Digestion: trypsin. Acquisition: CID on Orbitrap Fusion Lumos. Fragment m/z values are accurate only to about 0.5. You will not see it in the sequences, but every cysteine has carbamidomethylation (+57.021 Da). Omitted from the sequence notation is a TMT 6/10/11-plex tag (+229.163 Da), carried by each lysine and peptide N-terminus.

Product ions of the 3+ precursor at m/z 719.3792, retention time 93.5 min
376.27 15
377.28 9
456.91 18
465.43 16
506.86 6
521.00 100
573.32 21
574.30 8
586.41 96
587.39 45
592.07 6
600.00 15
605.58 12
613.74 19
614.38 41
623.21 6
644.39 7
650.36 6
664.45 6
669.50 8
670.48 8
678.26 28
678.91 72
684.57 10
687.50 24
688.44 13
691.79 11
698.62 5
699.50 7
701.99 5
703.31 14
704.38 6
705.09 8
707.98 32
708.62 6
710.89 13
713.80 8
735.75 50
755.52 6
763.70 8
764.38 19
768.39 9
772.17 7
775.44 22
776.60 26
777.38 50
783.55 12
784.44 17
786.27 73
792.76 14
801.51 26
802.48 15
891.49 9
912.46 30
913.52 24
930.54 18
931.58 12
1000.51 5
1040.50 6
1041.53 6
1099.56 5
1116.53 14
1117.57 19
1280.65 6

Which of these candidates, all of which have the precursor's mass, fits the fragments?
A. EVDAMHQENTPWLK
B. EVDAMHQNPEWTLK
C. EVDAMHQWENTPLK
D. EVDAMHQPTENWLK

EVDAMHQWENTPLK, choice C.

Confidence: confident
Peak labels: 521.00 [b_7^2] | 586.41 [y_3] | 786.27 [b_11^2] | 735.75 [b_10^2] | 587.39 [y_3 13C] | 912.46 [b_6] | 678.26 [b_9^2] | 801.51 [y_5] | 687.50 [y_4] | 775.44 [b_5] | 573.32 [b_3] | 613.74 [b_8^2] | 930.54 [y_6] | 456.91 [b_6^2] | 784.44 [y_5-NH3] | 802.48 [y_5 13C] | 376.27 [y_1] | 600.00 [y_13^3] | 792.76 [y_11^2] | 1116.53 [y_7] | 688.44 [y_4 13C] | 783.55 [y_11-H2O^2 or y_5-H2O] | 931.58 [y_6 13C] | 691.79 [y_9^2] | 574.30 [b_3 13C] | 670.48 [y_4-NH3] | 644.39 [b_4] | 1040.50 [b_7] | 1099.56 [y_7-NH3]